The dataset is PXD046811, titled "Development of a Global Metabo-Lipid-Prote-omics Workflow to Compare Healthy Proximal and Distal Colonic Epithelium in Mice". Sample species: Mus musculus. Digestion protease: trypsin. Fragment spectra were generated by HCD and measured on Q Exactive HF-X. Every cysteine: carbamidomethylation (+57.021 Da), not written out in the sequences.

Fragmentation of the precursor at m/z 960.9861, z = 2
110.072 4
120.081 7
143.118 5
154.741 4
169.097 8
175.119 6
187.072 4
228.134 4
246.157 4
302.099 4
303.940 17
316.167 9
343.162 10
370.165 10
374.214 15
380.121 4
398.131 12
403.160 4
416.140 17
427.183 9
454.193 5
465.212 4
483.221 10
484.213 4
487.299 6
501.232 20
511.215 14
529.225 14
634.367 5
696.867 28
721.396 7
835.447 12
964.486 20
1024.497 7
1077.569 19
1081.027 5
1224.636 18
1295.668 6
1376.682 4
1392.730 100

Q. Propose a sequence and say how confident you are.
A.
#1 DGEGGLPAFLENSFIGAAR (0.90)

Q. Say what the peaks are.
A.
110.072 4 none
120.081 7 F immonium
143.118 5 none
154.741 4 none
169.097 8 int(PA)
175.119 6 y1+
187.072 4 int(GE)
228.134 4 int(GGL)
246.157 4 y2+
302.099 4 b3+
303.940 17 none
316.167 9 int(PAF)
343.162 10 none
370.165 10 none
374.214 15 y4+
380.121 4 none
398.131 12 b5-H2O+
403.160 4 none
416.140 17 b5+
427.183 9 none
454.193 5 none
465.212 4 none
483.221 10 none
484.213 4 none
487.299 6 y5+
501.232 20 a6+
511.215 14 b6-H2O+
529.225 14 b6+
634.367 5 y6+
696.867 28 y13++
721.396 7 y7+
835.447 12 y8+
964.486 20 y9+
1024.497 7 none
1077.569 19 y10+
1081.027 5 none
1224.636 18 y11+
1295.668 6 y12+
1376.682 4 none
1392.730 100 y13+

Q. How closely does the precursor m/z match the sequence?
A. With a calculated m/z of 960.9761, the error comes to +10.4 ppm.

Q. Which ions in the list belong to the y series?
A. y1, y2, y4, y5, y6, y7, y8, y9, y10, y11, y12 and y13.

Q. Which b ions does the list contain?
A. b3, b5 and b6.

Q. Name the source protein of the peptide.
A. U8 snoRNA-decapping enzyme (Nudt16, Q6P3D0), residues 150 to 168.